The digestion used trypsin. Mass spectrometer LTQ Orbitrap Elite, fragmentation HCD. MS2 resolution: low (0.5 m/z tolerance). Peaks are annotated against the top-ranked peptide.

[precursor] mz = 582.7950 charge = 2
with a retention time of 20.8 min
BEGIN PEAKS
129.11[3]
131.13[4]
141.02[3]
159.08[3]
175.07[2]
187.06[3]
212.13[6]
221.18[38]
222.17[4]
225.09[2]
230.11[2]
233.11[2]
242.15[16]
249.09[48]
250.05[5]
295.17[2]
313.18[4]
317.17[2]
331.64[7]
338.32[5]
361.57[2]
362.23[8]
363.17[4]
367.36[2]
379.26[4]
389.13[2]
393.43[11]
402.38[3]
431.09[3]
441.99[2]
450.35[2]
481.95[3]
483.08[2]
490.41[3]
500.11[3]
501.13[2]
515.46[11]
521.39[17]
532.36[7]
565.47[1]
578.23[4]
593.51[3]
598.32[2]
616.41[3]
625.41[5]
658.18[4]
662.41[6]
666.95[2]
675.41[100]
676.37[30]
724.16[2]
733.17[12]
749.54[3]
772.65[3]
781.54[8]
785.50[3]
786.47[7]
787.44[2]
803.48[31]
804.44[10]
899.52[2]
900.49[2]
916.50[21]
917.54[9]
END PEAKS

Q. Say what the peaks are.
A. y1 +R (175.07); y3 +GM (363.17); y5 +SQ (578.23); y6 +P (675.41); y6++ (338.32); y7 +Q (803.48); y8 +I (916.50); y9++ +F (532.36); b2 +TF (249.09); b3 +I (362.23); b4 +Q (490.41); y7-NH3 (786.47); y7-H2O++ (393.43); a2 (221.18); y6 iso1 (676.37); y7-NH3 iso1 (787.44); y7 iso1 (804.44); y8 iso1 (917.54)

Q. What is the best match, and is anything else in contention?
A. TFIQPSQGMR [very high]

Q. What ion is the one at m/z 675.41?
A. m/z: 675.41 | Ion: y6 | Description: the last 6 residues (PSQGMR), charge 1+

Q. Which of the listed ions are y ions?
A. y1, y3, y5, y6, y7, y8 and y9.

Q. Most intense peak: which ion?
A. The peak at m/z 675.41 belongs to y6, i.e. the last 6 residues (PSQGMR), charge 1+.

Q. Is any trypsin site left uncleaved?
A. Zero missed sites.